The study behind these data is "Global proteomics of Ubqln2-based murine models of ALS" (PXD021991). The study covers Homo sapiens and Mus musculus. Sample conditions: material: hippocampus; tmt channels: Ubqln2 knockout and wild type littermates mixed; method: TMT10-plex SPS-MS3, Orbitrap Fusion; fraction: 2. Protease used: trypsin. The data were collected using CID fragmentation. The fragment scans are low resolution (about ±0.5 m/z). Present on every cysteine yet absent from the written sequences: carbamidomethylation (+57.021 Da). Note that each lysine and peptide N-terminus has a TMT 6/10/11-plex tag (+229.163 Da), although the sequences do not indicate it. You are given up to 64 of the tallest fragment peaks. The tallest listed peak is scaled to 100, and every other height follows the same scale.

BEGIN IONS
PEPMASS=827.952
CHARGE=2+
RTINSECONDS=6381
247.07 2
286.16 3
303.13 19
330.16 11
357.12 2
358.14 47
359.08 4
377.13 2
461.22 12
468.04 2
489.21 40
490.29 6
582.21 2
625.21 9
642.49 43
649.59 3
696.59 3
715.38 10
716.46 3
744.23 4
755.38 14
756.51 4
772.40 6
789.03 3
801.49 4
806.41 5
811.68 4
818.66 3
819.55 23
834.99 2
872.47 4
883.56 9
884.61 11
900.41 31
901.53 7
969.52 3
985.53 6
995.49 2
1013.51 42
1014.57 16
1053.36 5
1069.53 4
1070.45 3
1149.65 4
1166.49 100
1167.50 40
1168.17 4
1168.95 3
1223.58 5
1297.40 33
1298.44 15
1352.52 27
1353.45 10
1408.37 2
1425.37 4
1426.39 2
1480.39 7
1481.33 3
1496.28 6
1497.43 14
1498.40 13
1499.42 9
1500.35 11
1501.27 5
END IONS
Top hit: QMPWQLPLEQR
Match probability: 99%
Chemical formula: C72[13C]4H120N19[15N]O19S
Calculated monoisotopic mass: 1653.8864 Da
Explained intensity: 69%
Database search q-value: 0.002
Termini: one end was not made by the enzyme
Order taken from the database: P7-L8, Q10-R11
What each peak is:
- 1166.49: y9
- 358.14: b1
- 642.49: y5
- 1013.51: b6
- 489.21: b2
- 1167.50: y9 M+1
- 900.41: b5
- 1352.52: b9
- 303.13: y2
- 1014.57: b6 M+1
- 755.38: y6
- 461.22: a2
- 330.16: a1
- 1353.45: b9 M+1
- 883.56: y7
- 625.21: y5-NH3
- 901.53: b5 M+1
- 772.40: b4
- 490.29: b2 M+1
- 985.53: a6
- 1223.58: b8
- 1069.53: y8
- 756.51: y6 M+1
- 359.08: b1 M+1
- 872.47: a5
- 1070.45: y8 M+1
- 286.16: y2-NH3
- 995.49: b6-H2O